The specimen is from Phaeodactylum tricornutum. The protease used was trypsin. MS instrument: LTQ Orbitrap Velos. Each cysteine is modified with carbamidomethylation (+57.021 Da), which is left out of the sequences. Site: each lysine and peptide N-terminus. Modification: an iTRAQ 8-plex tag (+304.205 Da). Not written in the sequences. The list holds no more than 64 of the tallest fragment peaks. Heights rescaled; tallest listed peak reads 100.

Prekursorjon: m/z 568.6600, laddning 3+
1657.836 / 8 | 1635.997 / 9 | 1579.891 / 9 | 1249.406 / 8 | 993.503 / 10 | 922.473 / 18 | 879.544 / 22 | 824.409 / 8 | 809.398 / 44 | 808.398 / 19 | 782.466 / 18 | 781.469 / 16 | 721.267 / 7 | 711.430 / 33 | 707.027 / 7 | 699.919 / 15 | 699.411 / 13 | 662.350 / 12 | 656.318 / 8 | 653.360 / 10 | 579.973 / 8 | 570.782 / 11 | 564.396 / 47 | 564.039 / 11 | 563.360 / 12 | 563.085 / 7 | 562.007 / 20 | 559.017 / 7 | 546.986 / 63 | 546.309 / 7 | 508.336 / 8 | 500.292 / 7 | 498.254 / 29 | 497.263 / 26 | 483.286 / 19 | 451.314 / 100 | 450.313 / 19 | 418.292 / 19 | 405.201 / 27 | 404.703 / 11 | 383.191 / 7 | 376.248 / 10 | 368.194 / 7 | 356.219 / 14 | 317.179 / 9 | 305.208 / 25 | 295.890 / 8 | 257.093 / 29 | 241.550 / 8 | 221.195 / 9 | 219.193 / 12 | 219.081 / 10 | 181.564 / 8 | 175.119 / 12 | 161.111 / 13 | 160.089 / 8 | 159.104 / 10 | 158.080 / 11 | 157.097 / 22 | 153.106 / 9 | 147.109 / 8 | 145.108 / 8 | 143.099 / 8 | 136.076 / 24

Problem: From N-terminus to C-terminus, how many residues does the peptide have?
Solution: Peptide length = 9 residues.

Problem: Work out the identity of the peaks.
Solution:
451.314,y1
564.396,y2
711.430,y3
356.219,y3²⁺
782.466,y4
418.292,b1
809.398,b4
922.473,b5
993.503,b6
305.208,cleaved tag

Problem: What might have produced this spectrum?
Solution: IDEM(+15.99)IAM(+15.99)LK
P(correct): 90%

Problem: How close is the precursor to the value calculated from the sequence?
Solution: The error is +7.2 ppm relative to the theoretical m/z of 568.6559.